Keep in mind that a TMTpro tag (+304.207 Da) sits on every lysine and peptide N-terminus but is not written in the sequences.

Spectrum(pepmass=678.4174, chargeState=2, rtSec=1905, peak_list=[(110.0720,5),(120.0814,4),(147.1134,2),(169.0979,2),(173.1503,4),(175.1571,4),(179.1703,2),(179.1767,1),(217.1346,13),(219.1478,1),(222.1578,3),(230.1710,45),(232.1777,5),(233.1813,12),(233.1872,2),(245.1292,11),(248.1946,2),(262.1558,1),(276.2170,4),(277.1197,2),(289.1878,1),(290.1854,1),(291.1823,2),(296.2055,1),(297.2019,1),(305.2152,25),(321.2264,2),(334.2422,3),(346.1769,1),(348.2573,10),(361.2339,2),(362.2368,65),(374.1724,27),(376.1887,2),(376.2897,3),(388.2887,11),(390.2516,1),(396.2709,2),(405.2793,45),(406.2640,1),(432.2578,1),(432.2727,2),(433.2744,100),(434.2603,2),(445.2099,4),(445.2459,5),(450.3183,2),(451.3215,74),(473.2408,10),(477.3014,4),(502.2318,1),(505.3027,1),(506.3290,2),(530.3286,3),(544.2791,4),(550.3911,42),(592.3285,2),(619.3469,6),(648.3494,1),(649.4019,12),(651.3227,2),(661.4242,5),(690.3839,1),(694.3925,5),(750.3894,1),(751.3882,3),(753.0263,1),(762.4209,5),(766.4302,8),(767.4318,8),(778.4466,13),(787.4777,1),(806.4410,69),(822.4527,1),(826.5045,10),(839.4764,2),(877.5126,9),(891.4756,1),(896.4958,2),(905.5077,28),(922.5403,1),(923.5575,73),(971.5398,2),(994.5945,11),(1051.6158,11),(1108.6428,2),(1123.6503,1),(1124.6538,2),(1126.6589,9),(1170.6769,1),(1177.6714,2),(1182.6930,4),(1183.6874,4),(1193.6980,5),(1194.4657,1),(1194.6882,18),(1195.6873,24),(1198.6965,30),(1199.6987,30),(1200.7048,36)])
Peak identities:
- 451.3215: y1+
- 550.3911: y2+
- 826.5045: y4+
- 923.5575: y5+
- 994.5945: y6+
- 362.2368: b1+
- 433.2744: b2+
- 530.3286: b3+
- 806.4410: b5+
- 905.5077: b6+
- 661.4242: y3-H2O+
- 334.2422: a1+
- 405.2793: a2+
- 778.4466: a5+
- 877.5126: a6+
- 169.0979: AP internal
- 217.1346: PF-CO internal
- 245.1292: PF internal
- 277.1197: FE internal
- 374.1724: PFE internal
- 376.1887: FEV internal
- 445.2099: APFE internal
- 473.2408: PFEV internal
- 120.0814: imm F
- 305.2152: tag ion
Suggested sequence: GAPFEVK
ID confidence: fairly high
Mods: only the fixed ones
Theoretical neutral mass: 1354.8106 Da
Matched intensity: 62%
Bond coverage: 5 of 6
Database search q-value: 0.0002
Measured neutral mass: 1354.820 Da

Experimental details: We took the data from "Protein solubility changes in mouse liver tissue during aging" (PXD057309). The origin of the sample is Mus musculus. The study examines how protein solubility changes in mouse liver with age, profiling soluble and insoluble (insolubilome) protein fractions. Liver tissue fractions from mice of different ages were TMT 18-plex labelled, pooled and fractionated, so each run holds all conditions. The sample: run type: fraction series; material: liver; fraction: 48. Protein digestion was performed with trypsin. Mass spectrometer: Orbitrap Exploris 480. Fragmentation method: HCD.